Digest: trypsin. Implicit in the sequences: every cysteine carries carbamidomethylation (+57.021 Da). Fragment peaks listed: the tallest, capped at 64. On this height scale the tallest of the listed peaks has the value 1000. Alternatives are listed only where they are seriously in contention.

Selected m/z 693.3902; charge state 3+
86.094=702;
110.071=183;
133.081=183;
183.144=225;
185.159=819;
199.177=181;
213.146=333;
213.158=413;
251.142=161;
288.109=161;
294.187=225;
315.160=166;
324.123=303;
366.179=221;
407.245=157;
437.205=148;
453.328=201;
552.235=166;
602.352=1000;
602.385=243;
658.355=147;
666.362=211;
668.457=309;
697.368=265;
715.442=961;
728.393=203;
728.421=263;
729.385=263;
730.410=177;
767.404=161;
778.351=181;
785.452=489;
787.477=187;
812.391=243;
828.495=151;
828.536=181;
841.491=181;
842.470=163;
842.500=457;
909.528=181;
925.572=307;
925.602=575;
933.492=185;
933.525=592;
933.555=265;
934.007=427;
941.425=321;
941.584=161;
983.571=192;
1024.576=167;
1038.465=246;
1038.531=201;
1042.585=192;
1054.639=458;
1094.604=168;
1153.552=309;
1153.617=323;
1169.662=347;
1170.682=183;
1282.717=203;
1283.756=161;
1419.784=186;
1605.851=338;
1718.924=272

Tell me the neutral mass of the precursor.
2077.149 Da, the result of (m/z minus 1.00728) times 3.

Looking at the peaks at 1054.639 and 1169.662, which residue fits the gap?
Gap: 115.023 | Match: aspartate (D) | Residue mass: 115.027

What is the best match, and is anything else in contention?
IVFLGEHLDEPIISNLIR, 99%

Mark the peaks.
602.352	y5
715.442	y6 +I
828.536	y7 +I
925.572	y8 +P
1054.639	y9 +E
1169.662	y10 +D
1282.717	y11 +L
1419.784	y12 +H
1605.851	y14 +GE
1718.924	y15 +L
933.525	y16++ +F
213.158	b2 +IV
909.528	b8
1024.576	b9 +D
1153.617	b10 +E
185.159	a2
315.160	int. ISN
324.123	int. GEH
366.179	int. HLD
86.094	imm(L/I)
110.071	imm(H)
1170.682	y10 iso1